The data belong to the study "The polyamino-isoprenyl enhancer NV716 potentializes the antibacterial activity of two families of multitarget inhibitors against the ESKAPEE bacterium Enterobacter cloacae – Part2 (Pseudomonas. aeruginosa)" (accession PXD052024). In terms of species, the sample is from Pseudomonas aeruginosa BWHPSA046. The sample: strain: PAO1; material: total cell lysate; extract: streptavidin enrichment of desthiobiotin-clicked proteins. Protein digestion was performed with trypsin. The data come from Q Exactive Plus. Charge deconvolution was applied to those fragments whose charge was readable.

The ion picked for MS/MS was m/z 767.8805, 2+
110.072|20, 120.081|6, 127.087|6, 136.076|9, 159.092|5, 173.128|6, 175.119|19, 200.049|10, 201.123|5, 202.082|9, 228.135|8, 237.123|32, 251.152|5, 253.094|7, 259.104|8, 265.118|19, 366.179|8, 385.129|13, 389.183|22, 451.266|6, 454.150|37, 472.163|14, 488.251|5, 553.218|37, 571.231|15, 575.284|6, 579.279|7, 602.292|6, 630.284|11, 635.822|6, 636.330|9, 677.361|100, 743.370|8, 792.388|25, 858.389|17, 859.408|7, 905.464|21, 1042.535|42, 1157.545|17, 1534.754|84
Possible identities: {"TYLDHLDPEYLR": 0.99}
Modified residues: none; Formula: C70H103N17O22; Explained intensity: 69%; Bonds covered: 8 of 11; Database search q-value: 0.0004
Identified fragments: 175.119 (y1), 451.266 (y3), 677.361 (y5), 792.388 (y6), 905.464 (y7), 1042.535 (y8), 1157.545 (y9), 579.279 (y9++), 635.822 (y10++), 265.118 (b2), 630.284 (b5), 743.370 (b6), 858.389 (b7), 237.123 (a2), 602.292 (a5), 1534.754 (prec), 251.152 (int. HL), 253.094 (int. DH), 366.179 (int. LDH), 110.072 (imm H), 136.076 (imm Y), 636.330 (y10++ iso1)